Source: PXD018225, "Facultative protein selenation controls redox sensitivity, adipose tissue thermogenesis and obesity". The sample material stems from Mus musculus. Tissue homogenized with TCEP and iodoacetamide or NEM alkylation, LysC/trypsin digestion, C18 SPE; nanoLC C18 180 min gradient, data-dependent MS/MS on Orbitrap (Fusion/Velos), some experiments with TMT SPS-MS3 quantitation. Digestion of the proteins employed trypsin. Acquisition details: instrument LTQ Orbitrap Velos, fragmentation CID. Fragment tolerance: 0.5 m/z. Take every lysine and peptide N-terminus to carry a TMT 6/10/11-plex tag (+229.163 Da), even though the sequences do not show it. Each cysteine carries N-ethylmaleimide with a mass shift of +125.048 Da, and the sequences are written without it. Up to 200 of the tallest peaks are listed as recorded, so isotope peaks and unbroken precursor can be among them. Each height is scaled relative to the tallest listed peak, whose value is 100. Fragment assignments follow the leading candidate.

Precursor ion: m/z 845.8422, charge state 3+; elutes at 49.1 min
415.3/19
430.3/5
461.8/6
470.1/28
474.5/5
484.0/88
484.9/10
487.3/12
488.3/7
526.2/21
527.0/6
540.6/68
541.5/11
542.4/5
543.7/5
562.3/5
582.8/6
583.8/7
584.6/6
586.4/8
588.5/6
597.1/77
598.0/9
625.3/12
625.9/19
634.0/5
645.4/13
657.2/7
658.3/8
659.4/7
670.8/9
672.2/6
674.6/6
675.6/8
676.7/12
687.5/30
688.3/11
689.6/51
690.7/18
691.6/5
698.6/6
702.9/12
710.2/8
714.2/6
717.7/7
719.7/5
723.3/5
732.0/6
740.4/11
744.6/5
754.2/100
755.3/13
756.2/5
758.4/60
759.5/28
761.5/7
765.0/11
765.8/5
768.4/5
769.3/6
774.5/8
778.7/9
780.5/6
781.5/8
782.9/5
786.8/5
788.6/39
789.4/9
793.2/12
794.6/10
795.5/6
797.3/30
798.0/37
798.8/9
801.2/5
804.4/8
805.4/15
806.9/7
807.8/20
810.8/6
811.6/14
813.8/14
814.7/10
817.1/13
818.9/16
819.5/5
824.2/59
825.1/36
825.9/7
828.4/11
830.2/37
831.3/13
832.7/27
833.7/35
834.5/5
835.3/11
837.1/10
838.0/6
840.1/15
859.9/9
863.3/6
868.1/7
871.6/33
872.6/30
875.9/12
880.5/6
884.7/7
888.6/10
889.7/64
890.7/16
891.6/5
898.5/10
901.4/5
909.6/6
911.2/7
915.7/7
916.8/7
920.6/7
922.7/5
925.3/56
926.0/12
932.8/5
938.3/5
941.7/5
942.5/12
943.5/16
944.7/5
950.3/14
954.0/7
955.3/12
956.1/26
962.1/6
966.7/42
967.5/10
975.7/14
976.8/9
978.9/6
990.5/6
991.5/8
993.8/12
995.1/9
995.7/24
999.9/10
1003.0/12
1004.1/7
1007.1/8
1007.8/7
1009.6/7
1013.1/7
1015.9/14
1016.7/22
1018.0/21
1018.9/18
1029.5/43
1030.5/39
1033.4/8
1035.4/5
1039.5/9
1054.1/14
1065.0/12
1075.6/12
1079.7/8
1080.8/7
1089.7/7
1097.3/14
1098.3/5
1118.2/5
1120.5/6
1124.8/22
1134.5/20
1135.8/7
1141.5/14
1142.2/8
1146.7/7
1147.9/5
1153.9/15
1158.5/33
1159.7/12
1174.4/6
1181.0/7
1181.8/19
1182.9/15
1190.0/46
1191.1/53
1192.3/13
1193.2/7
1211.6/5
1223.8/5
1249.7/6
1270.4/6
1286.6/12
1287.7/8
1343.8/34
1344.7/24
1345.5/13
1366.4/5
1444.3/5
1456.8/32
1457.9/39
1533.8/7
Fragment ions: 415.3 (b(3)²⁺), 430.3 (y(4)), 484.0 (b(4)²⁺), 487.3 (y(5)), 540.6 (b(5)²⁺), 586.4 (y(6)), 597.1 (b(6)²⁺), 687.5 (y(7)), 688.3 (y(7) isotope), 689.6 (b(8)²⁺), 754.2 (b(9)²⁺), 758.4 (y(8)), 759.5 (y(8) isotope), 811.6 (b(3)-H2O), 824.2 (b(11)-H2O²⁺), 840.1 (precursor-H2O³⁺), 871.6 (y(9)), 889.7 (b(12)²⁺), 925.3 (b(13)²⁺), 942.5 (y(10)), 966.7 (b(4)), 967.5 (b(4) isotope), 975.7 (b(14)²⁺), 1029.5 (y(11)), 1079.7 (b(5)), 1097.3 (y(19)²⁺), 1124.8 (b(18)²⁺), 1343.8 (y(14)), 1344.7 (y(14) isotope), 1456.8 (y(15))
Call: LKEHIIGQESAIATVGAAIR
Confidence in the match: 0.99
Close rivals: none in contention
Elemental formula: C107[13C]8H197N29[15N]2O32; Theoretical neutral mass: 2534.4950 Da; Precursor error: +3.8 ppm; Explained intensity: 36%; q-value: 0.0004; Taxon: Mus musculus; Measured neutral mass: 2534.505 Da; Residues whose order the peaks leave open: K2-E3, G7-Q8, I19-R20